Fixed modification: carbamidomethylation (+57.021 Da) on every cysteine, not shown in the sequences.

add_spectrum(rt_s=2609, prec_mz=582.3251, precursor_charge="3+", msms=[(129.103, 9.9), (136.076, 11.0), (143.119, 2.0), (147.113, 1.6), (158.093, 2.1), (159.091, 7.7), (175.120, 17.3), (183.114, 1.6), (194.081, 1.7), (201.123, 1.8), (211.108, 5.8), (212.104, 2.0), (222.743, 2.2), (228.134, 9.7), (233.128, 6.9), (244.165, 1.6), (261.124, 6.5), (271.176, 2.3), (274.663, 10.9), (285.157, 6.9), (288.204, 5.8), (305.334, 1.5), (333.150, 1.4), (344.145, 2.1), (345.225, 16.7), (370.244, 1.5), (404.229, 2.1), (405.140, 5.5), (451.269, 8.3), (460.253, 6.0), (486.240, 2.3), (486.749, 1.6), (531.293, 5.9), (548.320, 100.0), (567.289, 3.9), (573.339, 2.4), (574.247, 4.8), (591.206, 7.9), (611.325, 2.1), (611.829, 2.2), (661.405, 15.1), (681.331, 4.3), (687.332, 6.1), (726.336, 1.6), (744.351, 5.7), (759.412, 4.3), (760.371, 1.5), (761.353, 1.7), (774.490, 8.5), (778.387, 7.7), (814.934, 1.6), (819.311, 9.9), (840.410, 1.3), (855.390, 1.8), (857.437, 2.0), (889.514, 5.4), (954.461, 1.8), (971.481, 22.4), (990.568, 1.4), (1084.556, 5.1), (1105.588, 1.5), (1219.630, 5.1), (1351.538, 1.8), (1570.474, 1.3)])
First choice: VQGIKNDTDLLPYLR
ID confidence: almost certain, 99%
Alternatives: nothing close
Modified residues: none | Molecular formula: C78H129N21O24 | Calculated mass: 1743.9519 Da | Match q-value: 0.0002 | Observed mass: 1743.953 Da | Residues whose order the peaks leave open: V1-Q2, I4-K5
Ions assigned:
136.076  imm. Y
158.093  y1-NH3
175.120  y1
211.108  b2-NH3
228.134  b2
233.128  int(PY-CO)
261.124  int(PY)
271.176  y2-NH3
274.663  y4++
285.157  b3
288.204  y2
451.269  y3
486.240  b9++
531.293  y4-NH3
548.320  y4
661.405  y5
759.412  y13++
774.490  y6
814.934  y14-NH3++
889.514  y7
954.461  b9-NH3
971.481  b9
990.568  y8
1084.556  b10
1105.588  y9
1219.630  y10

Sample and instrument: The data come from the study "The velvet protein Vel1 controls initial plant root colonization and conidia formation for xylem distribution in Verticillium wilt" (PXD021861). The analysed material came from Verticillium dahliae JR2. Recorded for this sample: strain: JR2; material: vegetative mycelium; medium: potato dextrose medium; time: 72 h growth; extract: GFP-Trap affinity pull-down eluate. Proteins were subjected to digestion with trypsin. MS instrument: Q Exactive HF | fragmentation: HCD.